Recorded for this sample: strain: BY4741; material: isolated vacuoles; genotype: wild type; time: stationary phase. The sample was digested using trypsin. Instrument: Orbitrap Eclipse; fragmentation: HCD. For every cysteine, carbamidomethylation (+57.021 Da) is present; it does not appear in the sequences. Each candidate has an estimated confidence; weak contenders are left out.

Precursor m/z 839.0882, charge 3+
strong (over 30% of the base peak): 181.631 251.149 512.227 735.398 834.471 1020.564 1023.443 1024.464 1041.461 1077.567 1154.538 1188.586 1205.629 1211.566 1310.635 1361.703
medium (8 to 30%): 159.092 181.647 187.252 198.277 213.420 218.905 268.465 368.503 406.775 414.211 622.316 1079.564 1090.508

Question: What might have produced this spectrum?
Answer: LHYPDENATLGVQGWVLDNFVK - confident, 99%

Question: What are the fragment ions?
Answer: y5 = 622.32 | y6 +L = 735.40 | y7 +V = 834.47 | y8 +W = 1020.56 | y9 +G = 1077.57 | y10 +Q = 1205.63 | y12 +GV = 1361.70 | b2 +LH = 251.15 | b3 +Y = 414.21 | b9 = 1041.46 | b10 +L = 1154.54 | b11 +G = 1211.57 | b12 +V = 1310.64 | y10-17 = 1188.59 | b9-18 = 1023.44 | b9-18^2 = 512.23 | imm W = 159.09